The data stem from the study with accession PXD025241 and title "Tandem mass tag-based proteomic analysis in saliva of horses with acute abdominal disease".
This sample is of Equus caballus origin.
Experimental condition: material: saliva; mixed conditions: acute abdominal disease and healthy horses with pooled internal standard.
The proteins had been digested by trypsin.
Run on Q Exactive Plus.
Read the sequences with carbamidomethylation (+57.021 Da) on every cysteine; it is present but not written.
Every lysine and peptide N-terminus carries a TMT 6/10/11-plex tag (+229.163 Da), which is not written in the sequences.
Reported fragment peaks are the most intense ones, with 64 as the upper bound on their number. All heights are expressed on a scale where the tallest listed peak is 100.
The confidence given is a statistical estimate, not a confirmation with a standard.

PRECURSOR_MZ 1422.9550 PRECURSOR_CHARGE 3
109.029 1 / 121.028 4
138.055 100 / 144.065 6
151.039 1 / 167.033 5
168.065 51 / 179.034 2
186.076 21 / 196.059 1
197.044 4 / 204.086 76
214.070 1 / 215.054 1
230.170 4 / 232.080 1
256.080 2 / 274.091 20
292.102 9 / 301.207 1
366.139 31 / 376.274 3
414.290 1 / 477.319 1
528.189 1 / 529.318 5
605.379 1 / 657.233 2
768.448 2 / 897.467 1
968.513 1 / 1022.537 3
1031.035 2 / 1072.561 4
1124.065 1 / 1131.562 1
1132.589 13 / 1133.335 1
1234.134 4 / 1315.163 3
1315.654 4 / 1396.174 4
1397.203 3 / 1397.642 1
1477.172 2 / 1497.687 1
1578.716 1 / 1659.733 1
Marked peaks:
HexNAc fragment oxonium	138.055
HexNAc fragment oxonium	144.065
HexNAc-2H2O oxonium	168.065
HexNAc-H2O oxonium	186.076
HexNAc oxonium	204.086
whole tag	230.170
NeuAc-H2O oxonium	274.091
NeuAc oxonium	292.102
b1+	301.207
HexHexNAc oxonium	366.139
y1+	376.274
b2+	414.290
y2+	477.319
Hex2HexNAc oxonium	528.189
b3+	529.318
y3+	605.379
HexHexNAcNeuAc oxonium	657.233
y4+	768.448
y6+	968.513
Y0++	1031.035
Y1++	1132.589
Y2++	1234.134
Y3++	1315.163
Y3++ isotope	1315.654
Y4++	1396.174
Likeliest peptide: ALDN(HexNAc4Hex5NeuAc2)SSLYAEYQTK via the M+1 peak, probability 90%
Calculated monoisotopic mass: 4264.8556 Da
Share of listed intensity explained: 89%
Backbone bonds with an ion: 8 of 13
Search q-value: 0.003
Measured neutral mass: 4265.843 Da (M+1 peak)